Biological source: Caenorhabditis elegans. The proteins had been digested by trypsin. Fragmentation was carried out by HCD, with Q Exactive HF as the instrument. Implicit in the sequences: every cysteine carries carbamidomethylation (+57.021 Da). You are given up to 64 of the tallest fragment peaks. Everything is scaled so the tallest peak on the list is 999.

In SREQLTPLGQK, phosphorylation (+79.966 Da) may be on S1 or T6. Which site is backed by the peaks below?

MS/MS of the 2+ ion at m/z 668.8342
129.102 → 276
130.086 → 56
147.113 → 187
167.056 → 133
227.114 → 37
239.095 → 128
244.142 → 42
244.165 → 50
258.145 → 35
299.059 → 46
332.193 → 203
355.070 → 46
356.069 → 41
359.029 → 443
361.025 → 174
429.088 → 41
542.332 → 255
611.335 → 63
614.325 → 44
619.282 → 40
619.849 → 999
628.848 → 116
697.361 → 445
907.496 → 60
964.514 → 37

It is T6, and not S1, that fits b2 at 244.142 and b5 at 614.325. The residue carrying it is T6: SREQLT(+79.97)PLGQK.

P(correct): 99%
Fragment matches: [(129.10, "y1-H2O"), (130.09, "y1-NH3"), (147.11, "y1"), (227.11, "b2-NH3"), (244.14, "b2"), (258.15, "y2-NH3"), (332.19, "y3"), (542.33, "y5"), (614.33, "b5"), (619.85, "precursor-H3PO4²⁺"), (697.36, "b6-H3PO4"), (907.50, "b8-H3PO4"), (964.51, "b9-H3PO4")]